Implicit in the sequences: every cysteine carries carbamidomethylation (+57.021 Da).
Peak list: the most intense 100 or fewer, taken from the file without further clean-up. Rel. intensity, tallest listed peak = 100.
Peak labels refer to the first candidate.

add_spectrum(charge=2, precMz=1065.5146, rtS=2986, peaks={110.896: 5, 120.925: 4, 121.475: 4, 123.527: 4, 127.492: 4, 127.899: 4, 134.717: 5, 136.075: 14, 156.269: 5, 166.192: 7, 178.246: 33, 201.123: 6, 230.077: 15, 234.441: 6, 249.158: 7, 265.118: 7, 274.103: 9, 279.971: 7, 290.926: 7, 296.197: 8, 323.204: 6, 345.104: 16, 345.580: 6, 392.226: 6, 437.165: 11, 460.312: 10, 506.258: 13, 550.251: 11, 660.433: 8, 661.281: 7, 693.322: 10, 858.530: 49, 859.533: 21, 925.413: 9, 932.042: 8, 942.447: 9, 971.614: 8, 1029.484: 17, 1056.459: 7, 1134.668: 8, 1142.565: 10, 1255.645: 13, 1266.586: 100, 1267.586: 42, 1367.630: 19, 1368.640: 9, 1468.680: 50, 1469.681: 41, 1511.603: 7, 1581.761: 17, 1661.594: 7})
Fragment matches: 136.075 immonium Y, 230.077 b2, 274.103 internal SGE, 345.104 b3, 437.165 internal SGEY, 460.312 y4, 660.433 y6, 858.530 y8, 859.533 y8 isotope, 971.614 y9, 1134.668 y10
What it could be:
1. NDDYTNSGEYIPTSISLLK (prob. 0.90)
PTMs: none
Theoretical neutral mass: 2129.0164 Da
Error: -0.8 ppm
Cleavages seen: 7 of 18
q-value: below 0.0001
Further peaks fit a co-eluting peptide: IGDTYITTPIMMTPEEYR/2 at m/z 1066.01, with 550.251 b5, 693.322 y5, 925.413 y7, 1266.586 y10, 1367.630 y11, 1468.680 y12, 1581.761 y13

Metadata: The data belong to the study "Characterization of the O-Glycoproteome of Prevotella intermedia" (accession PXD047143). In terms of species, the sample is from Prevotella intermedia ATCC 25611 = DSM 20706. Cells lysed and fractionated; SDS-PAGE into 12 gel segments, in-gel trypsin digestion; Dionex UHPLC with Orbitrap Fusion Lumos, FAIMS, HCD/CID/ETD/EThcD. Conditions of this sample: strain: ATCC 25611. Protease: trypsin. The spectra were recorded on Orbitrap Fusion Lumos.